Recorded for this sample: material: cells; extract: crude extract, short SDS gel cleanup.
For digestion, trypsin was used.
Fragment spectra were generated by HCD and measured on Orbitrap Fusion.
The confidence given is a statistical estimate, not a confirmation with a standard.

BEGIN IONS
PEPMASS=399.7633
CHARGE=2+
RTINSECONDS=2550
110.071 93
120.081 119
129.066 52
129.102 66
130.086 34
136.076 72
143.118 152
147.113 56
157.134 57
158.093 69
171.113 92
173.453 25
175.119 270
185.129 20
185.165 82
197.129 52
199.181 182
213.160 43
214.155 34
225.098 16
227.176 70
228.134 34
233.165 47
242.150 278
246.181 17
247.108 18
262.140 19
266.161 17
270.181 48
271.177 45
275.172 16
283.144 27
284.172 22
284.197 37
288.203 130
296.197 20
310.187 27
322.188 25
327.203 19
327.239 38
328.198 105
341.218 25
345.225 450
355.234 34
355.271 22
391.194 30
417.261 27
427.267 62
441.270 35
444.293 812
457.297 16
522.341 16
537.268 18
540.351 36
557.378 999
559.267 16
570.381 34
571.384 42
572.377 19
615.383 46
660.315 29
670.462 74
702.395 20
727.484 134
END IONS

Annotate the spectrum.
y1: 175.12
y2: 288.20
y3: 345.23
y4: 444.29
y5: 557.38
y6: 670.46
y7: 727.48
b2: 129.07
b3: 242.15
b4: 355.23
y1-NH3: 158.09
y2-NH3: 271.18
y3-NH3: 328.20
y4-NH3: 427.27
y5-NH3: 540.35
a3: 214.16
a4: 327.24
GI-CO internal: 143.12
GI internal: 171.11
LV-CO internal: 185.17
IL-CO internal: 199.18
LV internal: 213.16
IL internal: 227.18
LVG internal: 270.18
GIL internal: 284.20

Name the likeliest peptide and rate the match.
AGILVGIR, 99%

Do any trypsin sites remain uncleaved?
None were missed.

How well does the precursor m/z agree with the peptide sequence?
Calculated m/z 399.7634 implies an error of -0.3 ppm.

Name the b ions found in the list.
b2, b3 and b4.

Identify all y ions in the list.
y1, y2, y3, y4, y5, y6 and y7.